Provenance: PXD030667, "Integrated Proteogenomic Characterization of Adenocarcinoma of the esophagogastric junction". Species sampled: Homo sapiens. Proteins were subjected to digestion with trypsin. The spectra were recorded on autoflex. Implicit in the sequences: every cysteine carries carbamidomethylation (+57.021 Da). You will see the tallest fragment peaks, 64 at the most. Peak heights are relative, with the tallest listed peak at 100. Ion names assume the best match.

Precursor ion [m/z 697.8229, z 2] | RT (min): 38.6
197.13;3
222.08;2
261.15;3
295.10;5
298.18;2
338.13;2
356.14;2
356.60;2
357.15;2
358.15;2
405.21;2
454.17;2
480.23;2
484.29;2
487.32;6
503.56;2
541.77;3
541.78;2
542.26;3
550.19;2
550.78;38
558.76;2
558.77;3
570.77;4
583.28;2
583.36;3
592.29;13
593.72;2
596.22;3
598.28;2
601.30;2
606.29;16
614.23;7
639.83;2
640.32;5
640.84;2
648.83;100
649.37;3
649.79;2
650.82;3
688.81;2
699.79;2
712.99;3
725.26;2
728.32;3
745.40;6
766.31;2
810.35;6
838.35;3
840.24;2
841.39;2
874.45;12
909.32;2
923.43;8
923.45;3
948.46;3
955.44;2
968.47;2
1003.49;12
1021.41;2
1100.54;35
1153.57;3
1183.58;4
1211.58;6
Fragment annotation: [(261.15, "y(2) +NK"), (487.32, "y(4) +IL"), (745.40, "y(6) +EE"), (874.45, "y(7) +E"), (1003.49, "y(8) +E"), (1100.54, "y(9) +P"), (550.78, "y(9)++"), (295.10, "b(2) +LT(ph)"), (1021.41, "b(8)"), (541.77, "y(9)-H2O++"), (542.26, "y(9)-NH3++"), (1183.58, "y(10)-H3PO4"), (592.29, "y(10)-H3PO4++"), (197.13, "b(2)-H3PO4"), (810.35, "b(7)-H3PO4"), (923.43, "b(8)-H3PO4"), (648.83, "precursor-H3PO4++"), (338.13, "internal-PEE-H2O"), (356.14, "internal-PEE"), (614.23, "internal-PEEEE")]
Peptide call: LT(ph)PEEEEILNK
Certainty: 0.99
Lower-ranked matches: none close
PTMs: phosphorylation on T2
Elemental formula: C57H96N13O25P
Calculated mass: 1393.6378 Da
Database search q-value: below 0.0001
Organism: Homo sapiens
Precursor neutral mass: 1393.631 Da